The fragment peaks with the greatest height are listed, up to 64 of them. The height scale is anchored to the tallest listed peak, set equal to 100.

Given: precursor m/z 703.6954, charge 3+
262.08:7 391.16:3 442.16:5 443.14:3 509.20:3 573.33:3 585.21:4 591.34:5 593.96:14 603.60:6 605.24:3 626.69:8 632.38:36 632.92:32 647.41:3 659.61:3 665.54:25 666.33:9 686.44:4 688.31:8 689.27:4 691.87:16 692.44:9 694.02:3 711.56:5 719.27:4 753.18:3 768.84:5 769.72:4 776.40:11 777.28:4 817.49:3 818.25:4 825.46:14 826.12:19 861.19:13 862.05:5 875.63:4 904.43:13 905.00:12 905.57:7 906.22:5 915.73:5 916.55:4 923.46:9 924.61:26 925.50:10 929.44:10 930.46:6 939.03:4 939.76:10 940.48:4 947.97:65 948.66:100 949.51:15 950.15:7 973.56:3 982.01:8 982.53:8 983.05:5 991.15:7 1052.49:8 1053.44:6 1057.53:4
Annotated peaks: no ion series assigned
What it could be: no peptide assigned

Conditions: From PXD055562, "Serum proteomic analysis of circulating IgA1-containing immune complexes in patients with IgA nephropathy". Species of origin: Homo sapiens. The study asks which serum proteins travel with IgA1 in circulating immune complexes in IgA nephropathy. Serum IgA1 from patients and healthy controls was purified and separated by size exclusion chromatography into three molecular forms: immune complexes, polymeric IgA1 and monomeric IgA1. Each form was proteolytically digested and its proteome profiled by LC-MS. The peptides result from digestion with trypsin. Data acquired on LTQ Orbitrap Velos. The fragment scans are low resolution (about ±0.5 m/z).